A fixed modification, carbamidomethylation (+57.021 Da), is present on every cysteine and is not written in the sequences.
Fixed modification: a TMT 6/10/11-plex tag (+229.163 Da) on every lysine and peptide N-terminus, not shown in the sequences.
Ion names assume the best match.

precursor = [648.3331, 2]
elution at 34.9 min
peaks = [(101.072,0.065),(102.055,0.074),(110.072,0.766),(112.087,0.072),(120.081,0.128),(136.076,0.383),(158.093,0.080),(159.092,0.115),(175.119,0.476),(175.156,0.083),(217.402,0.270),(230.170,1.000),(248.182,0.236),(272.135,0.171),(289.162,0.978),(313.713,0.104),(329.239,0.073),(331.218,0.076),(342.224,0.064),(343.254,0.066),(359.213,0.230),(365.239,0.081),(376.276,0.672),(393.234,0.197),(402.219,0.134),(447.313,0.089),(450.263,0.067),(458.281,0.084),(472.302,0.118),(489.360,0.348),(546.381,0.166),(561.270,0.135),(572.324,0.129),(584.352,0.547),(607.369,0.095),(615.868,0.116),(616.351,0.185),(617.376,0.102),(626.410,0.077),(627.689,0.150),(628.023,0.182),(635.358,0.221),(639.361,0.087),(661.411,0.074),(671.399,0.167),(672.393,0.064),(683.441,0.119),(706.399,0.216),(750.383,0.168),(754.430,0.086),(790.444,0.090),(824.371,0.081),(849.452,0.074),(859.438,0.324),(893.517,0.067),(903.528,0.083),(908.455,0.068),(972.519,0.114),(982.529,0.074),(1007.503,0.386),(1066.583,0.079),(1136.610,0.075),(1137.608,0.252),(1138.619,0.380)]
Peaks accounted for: imm. E = 102.06; imm. R-NH3 = 112.09; imm. Y = 136.08; y1-NH3 = 158.09; imm. W = 159.09; y1 = 175.12; whole tag = 230.17; y2-NH3 = 272.14; y2 = 289.16; a1 = 331.22; b1 = 359.21; b2 = 472.30; a3 = 607.37; b3 = 635.36; b4 = 706.40; y6 = 824.37; b6 = 1007.50
Assignment: ELYAWDNR [very strong, 99%]
PTMs: only the fixed ones; Elemental formula: C56[13C]4H87N14[15N]O17; Theoretical neutral mass: 1294.6509 Da; Precursor mass error: +0.6 ppm; Explained intensity: 38%; Backbone bonds with an ion: 6 of 7

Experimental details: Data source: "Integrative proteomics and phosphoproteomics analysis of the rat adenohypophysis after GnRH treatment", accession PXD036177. The sample comes from Rattus norvegicus. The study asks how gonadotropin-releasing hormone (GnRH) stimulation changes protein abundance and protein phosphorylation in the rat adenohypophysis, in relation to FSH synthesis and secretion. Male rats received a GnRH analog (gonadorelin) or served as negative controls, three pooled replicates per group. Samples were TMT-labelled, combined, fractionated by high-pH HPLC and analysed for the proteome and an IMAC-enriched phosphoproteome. Sample details: material: adenohypophysis; multiplexed conditions: negative control and GnRH (gonadorelin) treated. Enzyme used for proteolysis: trypsin. Measured on Q Exactive HF (HCD).